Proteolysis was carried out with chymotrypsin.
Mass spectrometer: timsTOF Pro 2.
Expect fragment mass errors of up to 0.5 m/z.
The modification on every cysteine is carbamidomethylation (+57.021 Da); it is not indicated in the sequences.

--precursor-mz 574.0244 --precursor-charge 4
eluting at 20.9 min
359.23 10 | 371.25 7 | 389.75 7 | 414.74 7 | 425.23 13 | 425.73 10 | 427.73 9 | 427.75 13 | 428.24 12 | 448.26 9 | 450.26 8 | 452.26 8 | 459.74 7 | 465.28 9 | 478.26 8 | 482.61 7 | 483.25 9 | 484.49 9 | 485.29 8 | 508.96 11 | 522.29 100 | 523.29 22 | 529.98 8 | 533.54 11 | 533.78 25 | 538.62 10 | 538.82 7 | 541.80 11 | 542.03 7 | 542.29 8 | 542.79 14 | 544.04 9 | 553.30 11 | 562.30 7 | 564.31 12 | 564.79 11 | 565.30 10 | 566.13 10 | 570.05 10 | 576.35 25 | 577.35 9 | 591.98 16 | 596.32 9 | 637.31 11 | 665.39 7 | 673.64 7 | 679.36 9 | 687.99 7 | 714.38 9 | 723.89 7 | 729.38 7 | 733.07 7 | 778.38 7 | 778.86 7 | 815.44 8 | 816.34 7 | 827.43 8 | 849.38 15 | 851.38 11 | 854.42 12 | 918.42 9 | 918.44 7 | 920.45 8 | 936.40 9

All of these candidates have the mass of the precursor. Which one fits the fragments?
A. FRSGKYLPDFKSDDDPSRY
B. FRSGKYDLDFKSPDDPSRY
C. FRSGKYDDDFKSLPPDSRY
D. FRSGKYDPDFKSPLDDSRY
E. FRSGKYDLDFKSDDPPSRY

B (FRSGKYDLDFKSPDDPSRY).

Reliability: 99%
Fragment ions: 425.23 -> y3, 427.75 -> b7++, 448.26 -> b4, 522.29 -> y4, 523.29 -> y4 M+1, 541.80 -> b9++, 576.35 -> b5, 577.35 -> b5 M+1, 637.31 -> y5, 679.36 -> b11++, 849.38 -> y7, 854.42 -> b7, 918.42 -> y8-H2O, 936.40 -> y8